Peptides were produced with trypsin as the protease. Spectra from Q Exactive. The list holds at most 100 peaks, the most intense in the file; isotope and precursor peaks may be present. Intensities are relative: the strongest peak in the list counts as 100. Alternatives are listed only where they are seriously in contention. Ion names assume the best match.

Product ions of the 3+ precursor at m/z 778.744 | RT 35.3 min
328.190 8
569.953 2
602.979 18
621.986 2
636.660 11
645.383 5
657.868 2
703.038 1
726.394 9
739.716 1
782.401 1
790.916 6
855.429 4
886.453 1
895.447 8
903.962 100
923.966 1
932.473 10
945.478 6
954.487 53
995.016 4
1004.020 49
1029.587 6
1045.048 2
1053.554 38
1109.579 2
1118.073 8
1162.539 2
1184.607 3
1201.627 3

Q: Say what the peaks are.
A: 903.96 (y16^2+); 954.49 (y17^2+); 1004.02 (y18^2+); 1053.55 (y19^2+); 726.39 (y13^2+); 895.45 (y16-NH3^2+); 1118.07 (y20^2+); 328.19 (b3); 945.48 (y17-H2O^2+); 790.92 (y14^2+); 1029.59 (y9); 645.38 (y5); 855.43 (y15^2+); 995.02 (y18-H2O^2+); 1184.61 (y11-NH3); 1201.63 (y11); 1045.05 (y19-NH3^2+); 657.87 (y12^2+); 782.40 (y14-NH3^2+)

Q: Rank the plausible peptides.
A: VEVVTPEEHLGDVIGDLNSRR
Reliability: 99%

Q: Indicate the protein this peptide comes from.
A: Elongation factor G, chloroplastic (CPEFG, Q9SI75), residues 694 to 714 (shared; other genes: 3).

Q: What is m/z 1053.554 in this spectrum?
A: The peak at m/z 1053.554 comes from y19^2+, that is, the last 19 residues (VVTPEEHLGDVIGDLNSRR), charge 2+.